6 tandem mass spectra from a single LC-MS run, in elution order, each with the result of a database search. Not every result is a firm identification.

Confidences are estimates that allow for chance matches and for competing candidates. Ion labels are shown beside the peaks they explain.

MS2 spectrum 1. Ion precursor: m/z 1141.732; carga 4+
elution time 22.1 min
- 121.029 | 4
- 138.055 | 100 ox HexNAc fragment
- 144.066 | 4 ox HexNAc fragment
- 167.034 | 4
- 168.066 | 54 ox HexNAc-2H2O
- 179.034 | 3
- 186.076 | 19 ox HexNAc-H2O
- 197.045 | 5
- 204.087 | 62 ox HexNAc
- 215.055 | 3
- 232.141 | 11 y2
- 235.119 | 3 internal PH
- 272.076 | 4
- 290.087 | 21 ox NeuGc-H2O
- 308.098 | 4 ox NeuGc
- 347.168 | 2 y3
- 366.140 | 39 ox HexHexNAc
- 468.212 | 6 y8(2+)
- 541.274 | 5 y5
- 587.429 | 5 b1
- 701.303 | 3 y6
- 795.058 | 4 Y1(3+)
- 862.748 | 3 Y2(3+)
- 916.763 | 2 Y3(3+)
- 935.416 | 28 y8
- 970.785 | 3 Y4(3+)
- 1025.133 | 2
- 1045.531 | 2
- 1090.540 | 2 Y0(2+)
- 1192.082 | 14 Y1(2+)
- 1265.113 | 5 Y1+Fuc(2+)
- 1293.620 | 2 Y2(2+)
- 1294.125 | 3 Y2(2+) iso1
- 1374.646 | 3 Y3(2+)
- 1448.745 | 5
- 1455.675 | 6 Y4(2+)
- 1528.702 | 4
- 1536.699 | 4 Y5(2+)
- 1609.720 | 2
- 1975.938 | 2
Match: (+229.16)-K(+229.16)PC(+57.02)N(+2382.82)ATDPHC(+57.02)PPDGR selected as M+1 [90%]
Modified residues: a TMT 6/10/11-plex tag on the N-terminus, a TMT 6/10/11-plex tag on K1, carbamidomethylation on C3, an N-glycan of composition HexNAc4Hex5Fuc1NeuGc2 on N4 and carbamidomethylation on C10; Theoretical neutral mass: 4561.8870 Da; Backbone bonds with an ion: 6 of 14; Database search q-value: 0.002; Taxon: Mus musculus

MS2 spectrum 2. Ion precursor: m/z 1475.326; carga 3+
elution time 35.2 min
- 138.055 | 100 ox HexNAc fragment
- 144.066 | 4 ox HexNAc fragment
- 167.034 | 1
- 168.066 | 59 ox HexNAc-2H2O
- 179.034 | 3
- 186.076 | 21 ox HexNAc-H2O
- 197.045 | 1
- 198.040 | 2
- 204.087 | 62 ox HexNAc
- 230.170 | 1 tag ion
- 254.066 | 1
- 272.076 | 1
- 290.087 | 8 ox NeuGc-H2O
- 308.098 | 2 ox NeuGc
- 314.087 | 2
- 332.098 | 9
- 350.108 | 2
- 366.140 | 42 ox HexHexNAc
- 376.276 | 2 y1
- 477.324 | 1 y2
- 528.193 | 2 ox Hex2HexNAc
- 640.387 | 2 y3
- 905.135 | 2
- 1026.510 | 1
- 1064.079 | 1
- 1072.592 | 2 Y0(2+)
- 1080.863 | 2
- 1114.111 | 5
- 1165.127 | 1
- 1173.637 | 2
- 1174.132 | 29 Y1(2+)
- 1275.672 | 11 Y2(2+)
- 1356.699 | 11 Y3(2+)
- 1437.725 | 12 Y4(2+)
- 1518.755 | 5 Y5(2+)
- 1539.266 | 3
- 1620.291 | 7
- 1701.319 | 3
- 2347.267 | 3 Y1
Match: (+229.16)-TIEQERN(+2277.79)ASFVYTK(+229.16) selected as M+2 [90%]
Modified residues: a TMT 6/10/11-plex tag on the N-terminus, an N-glycan of composition HexNAc5Hex4NeuGc2 on N7 and a TMT 6/10/11-plex tag on K14; Theoretical neutral mass: 4420.9567 Da; Backbone bonds with an ion: 3 of 13; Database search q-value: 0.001

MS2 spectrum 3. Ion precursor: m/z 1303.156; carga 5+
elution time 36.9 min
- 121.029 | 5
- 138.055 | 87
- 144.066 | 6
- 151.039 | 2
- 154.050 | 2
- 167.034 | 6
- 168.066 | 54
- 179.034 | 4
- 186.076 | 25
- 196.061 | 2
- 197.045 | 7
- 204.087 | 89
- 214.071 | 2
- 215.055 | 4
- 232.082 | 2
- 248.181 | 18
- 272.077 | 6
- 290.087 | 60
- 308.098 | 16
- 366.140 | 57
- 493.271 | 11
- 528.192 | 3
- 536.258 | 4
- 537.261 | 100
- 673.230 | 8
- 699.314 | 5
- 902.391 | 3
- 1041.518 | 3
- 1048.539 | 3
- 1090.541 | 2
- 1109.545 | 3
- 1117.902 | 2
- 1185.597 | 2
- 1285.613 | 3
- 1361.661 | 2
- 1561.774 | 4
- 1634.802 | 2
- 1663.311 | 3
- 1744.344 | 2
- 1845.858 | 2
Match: no peptide assigned

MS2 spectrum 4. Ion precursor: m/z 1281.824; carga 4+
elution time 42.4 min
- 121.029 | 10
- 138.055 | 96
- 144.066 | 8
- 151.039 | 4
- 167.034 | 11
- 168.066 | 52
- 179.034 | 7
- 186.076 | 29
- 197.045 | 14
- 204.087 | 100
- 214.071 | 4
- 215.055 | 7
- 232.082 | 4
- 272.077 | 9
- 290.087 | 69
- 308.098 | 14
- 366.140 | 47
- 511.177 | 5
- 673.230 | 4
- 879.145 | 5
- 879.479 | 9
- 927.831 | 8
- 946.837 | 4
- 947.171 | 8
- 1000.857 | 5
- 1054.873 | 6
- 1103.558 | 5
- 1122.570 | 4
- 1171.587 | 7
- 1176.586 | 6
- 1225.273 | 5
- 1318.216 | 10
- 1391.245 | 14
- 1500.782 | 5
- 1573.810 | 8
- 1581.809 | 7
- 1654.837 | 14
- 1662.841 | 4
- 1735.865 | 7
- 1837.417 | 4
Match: no confident match

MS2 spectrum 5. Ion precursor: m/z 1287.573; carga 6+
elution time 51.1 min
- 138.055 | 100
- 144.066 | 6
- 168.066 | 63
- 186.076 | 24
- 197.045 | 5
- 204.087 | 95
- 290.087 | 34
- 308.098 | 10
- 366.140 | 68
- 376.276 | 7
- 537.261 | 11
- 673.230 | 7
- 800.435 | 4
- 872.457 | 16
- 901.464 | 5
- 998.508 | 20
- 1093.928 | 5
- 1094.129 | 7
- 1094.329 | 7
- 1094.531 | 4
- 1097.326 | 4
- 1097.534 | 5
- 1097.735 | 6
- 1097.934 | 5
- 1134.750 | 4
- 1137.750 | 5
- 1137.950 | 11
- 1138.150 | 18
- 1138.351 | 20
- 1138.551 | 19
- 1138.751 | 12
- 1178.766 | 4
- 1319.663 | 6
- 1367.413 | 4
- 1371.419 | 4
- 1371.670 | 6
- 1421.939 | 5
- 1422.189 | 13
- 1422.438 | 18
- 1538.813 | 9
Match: no reliable match

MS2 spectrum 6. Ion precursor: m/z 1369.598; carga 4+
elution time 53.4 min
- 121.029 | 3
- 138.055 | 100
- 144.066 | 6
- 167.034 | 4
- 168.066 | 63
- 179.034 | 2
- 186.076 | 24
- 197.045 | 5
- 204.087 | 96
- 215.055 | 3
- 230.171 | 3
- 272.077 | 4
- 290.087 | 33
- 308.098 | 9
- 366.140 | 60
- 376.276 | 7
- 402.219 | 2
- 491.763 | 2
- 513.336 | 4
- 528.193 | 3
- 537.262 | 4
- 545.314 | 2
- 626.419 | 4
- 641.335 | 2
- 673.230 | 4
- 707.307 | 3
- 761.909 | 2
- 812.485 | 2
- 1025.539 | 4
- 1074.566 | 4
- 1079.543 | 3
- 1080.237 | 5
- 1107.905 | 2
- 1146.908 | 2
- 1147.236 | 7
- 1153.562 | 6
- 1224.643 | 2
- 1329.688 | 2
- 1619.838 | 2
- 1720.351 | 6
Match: no reliable match

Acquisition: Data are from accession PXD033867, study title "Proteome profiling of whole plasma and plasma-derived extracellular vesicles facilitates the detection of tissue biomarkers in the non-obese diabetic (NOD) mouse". Origin (species): Mus musculus. Sample details: strain: NOD; fraction: HiRIEF fraction 02. The proteins were cleaved with trypsin. How were the spectra acquired? On Q Exactive HF, using HCD.